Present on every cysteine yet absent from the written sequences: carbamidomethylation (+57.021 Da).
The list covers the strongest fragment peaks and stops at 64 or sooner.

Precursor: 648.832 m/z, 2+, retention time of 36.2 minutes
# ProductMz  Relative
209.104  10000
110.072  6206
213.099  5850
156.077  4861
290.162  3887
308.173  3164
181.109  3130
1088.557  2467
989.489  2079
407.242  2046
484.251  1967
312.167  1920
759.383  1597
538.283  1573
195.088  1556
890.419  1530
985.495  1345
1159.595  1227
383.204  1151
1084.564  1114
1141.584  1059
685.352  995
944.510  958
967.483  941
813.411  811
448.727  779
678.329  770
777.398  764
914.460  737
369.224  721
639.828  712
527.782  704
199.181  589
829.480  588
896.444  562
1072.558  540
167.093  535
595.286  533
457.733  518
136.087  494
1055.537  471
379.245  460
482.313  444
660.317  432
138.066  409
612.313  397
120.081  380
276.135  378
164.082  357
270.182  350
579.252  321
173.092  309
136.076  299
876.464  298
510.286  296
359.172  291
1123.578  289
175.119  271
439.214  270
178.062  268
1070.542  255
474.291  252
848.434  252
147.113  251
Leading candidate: HAVVMFQTAVGH (0.99)
Formula: C58H89N17O15S
Monoisotopic mass: 1295.6445 Da
Explained intensity: 86%
Neutral mass: 1295.649 Da
Residues whose order the peaks leave open: none
Fragment annotation: [(156.08, "y1"), (213.10, "y2"), (312.17, "y3"), (383.20, "y4"), (484.25, "y5"), (612.31, "y6"), (759.38, "y7"), (890.42, "y8"), (989.49, "y9"), (1088.56, "y10"), (1159.60, "y11"), (209.10, "b2"), (308.17, "b3"), (407.24, "b4"), (538.28, "b5"), (685.35, "b6"), (813.41, "b7"), (914.46, "b8"), (457.73, "b8++"), (985.50, "b9"), (1084.56, "b10"), (1141.58, "b11"), (138.07, "y1-H2O"), (195.09, "y2-H2O"), (595.29, "y6-NH3"), (1070.54, "y10-H2O"), (290.16, "b3-H2O"), (896.44, "b8-H2O"), (448.73, "b8-H2O++"), (967.48, "b9-H2O"), (1123.58, "b11-H2O"), (181.11, "a2"), (379.25, "a4"), (510.29, "a5"), (639.83, "prec-H2O++"), (173.09, "int TA"), (270.18, "int AVV"), (276.14, "int FQ"), (110.07, "immonium H"), (120.08, "immonium F")]

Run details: Taxon: Homo sapiens. Fragmentation was done with HCD.